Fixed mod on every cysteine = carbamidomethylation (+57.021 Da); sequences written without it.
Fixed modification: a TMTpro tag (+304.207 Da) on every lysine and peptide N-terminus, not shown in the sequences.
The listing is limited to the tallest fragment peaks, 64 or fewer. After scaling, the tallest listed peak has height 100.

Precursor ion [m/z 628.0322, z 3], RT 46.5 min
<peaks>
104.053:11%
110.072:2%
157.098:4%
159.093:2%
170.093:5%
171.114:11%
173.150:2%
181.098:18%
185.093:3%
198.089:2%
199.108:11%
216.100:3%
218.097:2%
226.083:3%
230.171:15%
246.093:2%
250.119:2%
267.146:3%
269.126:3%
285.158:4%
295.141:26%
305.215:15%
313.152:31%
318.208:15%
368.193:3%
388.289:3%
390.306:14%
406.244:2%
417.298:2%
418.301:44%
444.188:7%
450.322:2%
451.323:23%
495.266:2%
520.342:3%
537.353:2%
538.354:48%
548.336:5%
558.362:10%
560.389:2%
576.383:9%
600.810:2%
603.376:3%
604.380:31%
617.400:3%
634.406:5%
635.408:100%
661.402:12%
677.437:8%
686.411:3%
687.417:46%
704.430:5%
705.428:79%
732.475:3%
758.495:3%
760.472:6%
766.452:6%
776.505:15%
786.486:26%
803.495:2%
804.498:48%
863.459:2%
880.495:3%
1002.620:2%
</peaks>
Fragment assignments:
451.323	y1
538.354	y2
635.408	y3
318.208	y3^2
766.452	y4
880.495	y5
418.301	b1
604.380	b2
705.428	b3
804.498	b4
520.342	y2-H2O
617.400	y3-H2O
863.459	y5-NH3
687.417	b3-H2O
786.486	b4-H2O
390.306	a1
576.383	a2
677.437	a3
776.505	a4
157.098	internal-PS-CO
171.114	internal-PT-CO
181.098	internal-PT-H2O
185.093	internal-PS
198.089	internal-TN-H2O
199.108	internal-PT
216.100	internal-TN
218.097	internal-NM-CO
246.093	internal-NM
295.141	internal-PTN-H2O
313.152	internal-PTN
104.053	immonium M
159.093	immonium W
305.215	cleaved tag
Peptide matches:
- LWTVPTNMPSK 0.99
PTMs: only the fixed ones | Chemical formula: C74[13C]14H142N16[15N]4O22S | Calculated monoisotopic mass: 1881.0679 Da | Precursor error: +3.6 ppm | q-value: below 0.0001 | Protein: Oligodendrocyte-myelin glycoprotein (Omg, Q63912) | Taxon: Mus musculus | Observed mass: 1881.075 Da | Stretches of unproven order: P5-T6

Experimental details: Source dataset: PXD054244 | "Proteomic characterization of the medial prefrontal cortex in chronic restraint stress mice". The origin of the sample is Mus musculus. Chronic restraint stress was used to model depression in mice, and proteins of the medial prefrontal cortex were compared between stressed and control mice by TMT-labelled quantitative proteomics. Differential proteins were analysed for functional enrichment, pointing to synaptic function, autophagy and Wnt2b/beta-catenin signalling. Recorded for this sample: material: medial prefrontal cortex. Cleavage enzyme: trypsin. Run on Orbitrap Fusion Lumos.